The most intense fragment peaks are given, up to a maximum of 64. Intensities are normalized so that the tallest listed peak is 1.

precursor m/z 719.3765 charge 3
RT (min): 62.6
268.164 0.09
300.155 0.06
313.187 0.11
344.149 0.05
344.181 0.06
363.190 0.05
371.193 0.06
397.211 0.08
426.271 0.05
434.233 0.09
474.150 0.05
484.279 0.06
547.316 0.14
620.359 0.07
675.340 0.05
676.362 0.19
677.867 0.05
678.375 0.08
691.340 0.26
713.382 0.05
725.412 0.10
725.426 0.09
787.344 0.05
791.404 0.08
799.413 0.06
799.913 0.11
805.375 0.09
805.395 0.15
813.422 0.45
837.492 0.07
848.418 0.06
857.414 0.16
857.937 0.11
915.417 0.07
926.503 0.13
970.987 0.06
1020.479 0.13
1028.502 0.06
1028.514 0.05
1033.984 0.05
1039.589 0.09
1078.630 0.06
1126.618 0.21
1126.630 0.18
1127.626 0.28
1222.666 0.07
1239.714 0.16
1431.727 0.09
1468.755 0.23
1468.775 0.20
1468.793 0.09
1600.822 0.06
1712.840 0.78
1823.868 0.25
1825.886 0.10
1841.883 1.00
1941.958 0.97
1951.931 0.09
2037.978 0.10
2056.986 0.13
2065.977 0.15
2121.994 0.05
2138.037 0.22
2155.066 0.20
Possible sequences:
1. DAIALQILGQISQNPEFNGK | 90%
Formula: C95H154N26O31; Monoisotopic mass: 2155.1273 Da; Precursor error: -9.1 ppm; Intensity explained: 10%; Bond coverage: 7 of 19; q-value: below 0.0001; Residues the ladder does not order: D1-I3, Q6-I7, L8-I11, S12-Q13, P15-K20
Identified fragments: b3 300.155 | b4 371.193 | b5 484.279 | y6 691.340 | parent-H2O(3+) 713.382 | b7 725.412 | y7 805.375 | y8-H2O 915.417 | y9 1020.479 | y13 1431.727

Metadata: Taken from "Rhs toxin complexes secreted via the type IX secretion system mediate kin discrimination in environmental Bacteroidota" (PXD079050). The material is from Chryseobacterium nematophagum. Sample details: material: culture supernatant (secreted proteins); time: overnight culture; extract: TCA precipitation. The peptides result from digestion with trypsin. MS/MS acquired on timsTOF HT.